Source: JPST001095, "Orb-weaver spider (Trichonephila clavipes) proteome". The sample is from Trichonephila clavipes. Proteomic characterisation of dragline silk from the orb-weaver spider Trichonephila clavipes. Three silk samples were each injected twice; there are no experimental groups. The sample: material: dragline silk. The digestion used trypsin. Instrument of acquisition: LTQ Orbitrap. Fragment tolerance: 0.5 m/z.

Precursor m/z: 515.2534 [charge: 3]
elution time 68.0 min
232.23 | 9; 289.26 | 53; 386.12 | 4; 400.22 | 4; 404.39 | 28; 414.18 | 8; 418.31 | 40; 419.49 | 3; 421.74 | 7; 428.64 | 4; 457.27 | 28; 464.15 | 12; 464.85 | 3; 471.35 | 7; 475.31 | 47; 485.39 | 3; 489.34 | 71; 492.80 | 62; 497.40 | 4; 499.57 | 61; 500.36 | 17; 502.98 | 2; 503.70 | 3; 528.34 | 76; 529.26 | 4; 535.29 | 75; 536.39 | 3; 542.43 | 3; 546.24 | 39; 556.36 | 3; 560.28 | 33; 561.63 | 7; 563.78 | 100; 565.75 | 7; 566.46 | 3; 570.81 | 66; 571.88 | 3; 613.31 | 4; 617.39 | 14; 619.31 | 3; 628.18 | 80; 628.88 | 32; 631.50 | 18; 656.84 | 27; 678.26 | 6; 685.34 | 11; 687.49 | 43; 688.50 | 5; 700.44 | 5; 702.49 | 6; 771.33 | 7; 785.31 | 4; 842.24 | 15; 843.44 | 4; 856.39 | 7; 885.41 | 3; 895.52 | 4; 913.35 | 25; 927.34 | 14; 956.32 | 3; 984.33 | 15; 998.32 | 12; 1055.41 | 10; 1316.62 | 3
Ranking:
1. GLGGESGAAAAAAAAEGGR	weak, 50%
2. GIGGESGAAAAAAAAEGGR	weak, 50%
These differ only by I and L, which have the same mass.
Fragment annotation for the leading candidate:
232.23 → y2
289.26 → y3
400.22 → y4-H2O
414.18 → b5
418.31 → y4
419.49 → y4 isotope
421.74 → b11 2+
457.27 → b12 2+
471.35 → y5-H2O
489.34 → y5
492.80 → b13 2+
528.34 → b14 2+
560.28 → y6
563.78 → b15 2+
565.75 → y14 2+
613.31 → y7-H2O
619.31 → b16-H2O 2+
628.18 → b16 2+
631.50 → y7
656.84 → b17 2+
685.34 → b18 2+ or y8-NH3
687.49 → y17 2+
700.44 → b9
702.49 → y8
771.33 → b10
842.24 → b11
843.44 → b11 isotope
895.52 → b12-H2O
913.35 → b12
984.33 → b13
1055.41 → b14
1316.62 → y16